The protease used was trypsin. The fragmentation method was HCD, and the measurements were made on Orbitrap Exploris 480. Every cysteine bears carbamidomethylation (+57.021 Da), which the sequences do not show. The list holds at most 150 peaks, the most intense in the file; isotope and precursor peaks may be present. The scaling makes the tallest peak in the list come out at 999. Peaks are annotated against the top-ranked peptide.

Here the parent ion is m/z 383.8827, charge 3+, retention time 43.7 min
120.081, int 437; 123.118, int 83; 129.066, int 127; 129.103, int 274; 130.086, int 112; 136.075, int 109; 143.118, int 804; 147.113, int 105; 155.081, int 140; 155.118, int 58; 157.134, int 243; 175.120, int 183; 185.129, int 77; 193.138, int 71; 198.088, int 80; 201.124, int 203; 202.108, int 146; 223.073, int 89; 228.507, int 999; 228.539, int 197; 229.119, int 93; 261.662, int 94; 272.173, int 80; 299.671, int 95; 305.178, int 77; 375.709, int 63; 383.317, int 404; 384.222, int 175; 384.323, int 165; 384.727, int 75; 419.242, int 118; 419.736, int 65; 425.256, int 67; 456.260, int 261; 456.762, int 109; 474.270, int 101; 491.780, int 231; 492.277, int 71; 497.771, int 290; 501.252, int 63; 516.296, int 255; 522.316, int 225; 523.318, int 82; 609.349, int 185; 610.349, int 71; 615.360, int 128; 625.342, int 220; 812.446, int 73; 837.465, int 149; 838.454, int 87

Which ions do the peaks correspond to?
175.120 (y1 +R), 522.316 (y4 +PLH), 261.662 (y4^2+), 609.349 (y5 +S), 305.178 (y5^2+), 837.465 (y7 +DL), 129.066 (b2 +GA), 523.318 (y4 M+1), 610.349 (y5 M+1)

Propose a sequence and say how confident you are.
{"GAALDLSPLHR": 0.99}

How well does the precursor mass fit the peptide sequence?
The computed m/z is 383.8840; the error is therefore -3.4 ppm.

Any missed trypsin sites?
No missed sites.